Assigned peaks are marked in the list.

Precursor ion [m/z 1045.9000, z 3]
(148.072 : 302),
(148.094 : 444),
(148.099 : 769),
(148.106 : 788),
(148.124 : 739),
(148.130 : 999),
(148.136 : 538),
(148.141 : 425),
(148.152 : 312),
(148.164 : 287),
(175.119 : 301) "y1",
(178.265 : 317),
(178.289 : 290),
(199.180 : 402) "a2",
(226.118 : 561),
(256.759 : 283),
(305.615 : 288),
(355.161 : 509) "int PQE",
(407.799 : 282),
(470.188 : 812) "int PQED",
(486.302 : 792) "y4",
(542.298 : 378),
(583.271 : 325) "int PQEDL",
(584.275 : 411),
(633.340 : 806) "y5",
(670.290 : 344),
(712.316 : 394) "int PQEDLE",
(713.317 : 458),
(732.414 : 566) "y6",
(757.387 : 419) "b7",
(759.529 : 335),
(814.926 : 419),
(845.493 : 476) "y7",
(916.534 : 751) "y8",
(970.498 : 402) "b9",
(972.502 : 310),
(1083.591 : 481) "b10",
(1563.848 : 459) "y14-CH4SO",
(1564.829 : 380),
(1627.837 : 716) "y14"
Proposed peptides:
- LLAVEAC[+57.0215]VNIAQLLPQEDLEALVM[+15.9949]PTLR - fairly confident, 90%
Modified residues: carbamidomethylation on C7 and oxidation on M24 | Elemental formula: C138H235N35O43S2 | Calculated monoisotopic mass: 3134.6719 Da | Error: +2.0 ppm | Explained intensity: 45% | Backbone bonds with an ion: 10 of 27 | Taxon: Homo sapiens | Observed mass: 3134.678 Da | Residues the ladder does not order: L1-C7, V8-N9, A11-L14, P15-E20, P25-L27

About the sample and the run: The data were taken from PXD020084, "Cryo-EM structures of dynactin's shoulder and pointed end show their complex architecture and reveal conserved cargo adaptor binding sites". The sample comes from Homo sapiens. Sample details: run type: fraction series; material: purified dynactin complex from brain; treatment: BS3 crosslinking; dose: 1.5 mM BS3; time: 2 hours crosslinking at 4 °C; extract: strong cation exchange crosslink enrichment; fraction: SCX fractions 24-27. The peptides come from proteins digested with trypsin. Instrument for these spectra: Orbitrap Fusion Lumos.